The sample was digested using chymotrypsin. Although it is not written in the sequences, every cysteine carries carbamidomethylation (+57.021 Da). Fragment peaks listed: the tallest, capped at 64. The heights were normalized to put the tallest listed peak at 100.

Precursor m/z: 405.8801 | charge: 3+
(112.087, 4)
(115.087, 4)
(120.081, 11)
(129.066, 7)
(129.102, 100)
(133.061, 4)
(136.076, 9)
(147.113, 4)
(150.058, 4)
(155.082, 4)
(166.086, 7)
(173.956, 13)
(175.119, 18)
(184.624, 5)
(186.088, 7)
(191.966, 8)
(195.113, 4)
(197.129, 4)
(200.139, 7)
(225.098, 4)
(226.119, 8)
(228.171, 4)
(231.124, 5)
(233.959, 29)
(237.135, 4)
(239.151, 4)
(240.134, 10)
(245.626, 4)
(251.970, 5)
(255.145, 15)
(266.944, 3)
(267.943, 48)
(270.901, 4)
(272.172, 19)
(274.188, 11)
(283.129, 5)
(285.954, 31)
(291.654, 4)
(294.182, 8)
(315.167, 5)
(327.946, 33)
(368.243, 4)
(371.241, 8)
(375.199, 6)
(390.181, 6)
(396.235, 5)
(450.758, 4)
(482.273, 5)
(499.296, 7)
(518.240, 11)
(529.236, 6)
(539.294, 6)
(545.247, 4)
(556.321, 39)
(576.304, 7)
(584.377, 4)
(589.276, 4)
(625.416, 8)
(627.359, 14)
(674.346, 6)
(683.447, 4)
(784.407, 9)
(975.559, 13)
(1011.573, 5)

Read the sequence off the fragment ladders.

A neutral mass of 1214.618 Da follows from the precursor at m/z 405.8801 with charge 3+.

y ions, from the C-terminus, starting at water plus a proton (19.018):
y1 175.119: +156.101 = R
y2 272.172: +97.053 = P
y3 371.241: +99.069 = V
y4 499.296: +128.055 = Q
y5 556.321: +57.025 = G
y6 627.359: +71.038 = A
Remaining mass between the last y ion and MH+: 588.27 = an unread stretch

Stepping through the b ions from the N-terminus, beginning from a proton (1.007):
b 390.181: +389.174 = an unread stretch
b 518.240: +128.059 = Q
b 589.276: +71.036 = A

These singly charged ions give only part of the sequence: [389.174 Da]QAAGQVPR.

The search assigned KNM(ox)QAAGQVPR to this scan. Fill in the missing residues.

389.174 Da is KNM(ox), whose residues add up to 389.173.
Its calculated mass is 1214.619 Da, and the precursor gives 1214.618.

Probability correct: 99%
Assigned peaks:
  112.087 imm(R-NH3)
  175.119 y1
  226.119 b2-NH3
  255.145 y2-NH3
  272.172 y2
  371.241 y3
  390.181 b3
  482.273 y4-NH3
  499.296 y4
  518.240 b4
  539.294 y5-NH3
  556.321 y5
  589.276 b5
  627.359 y6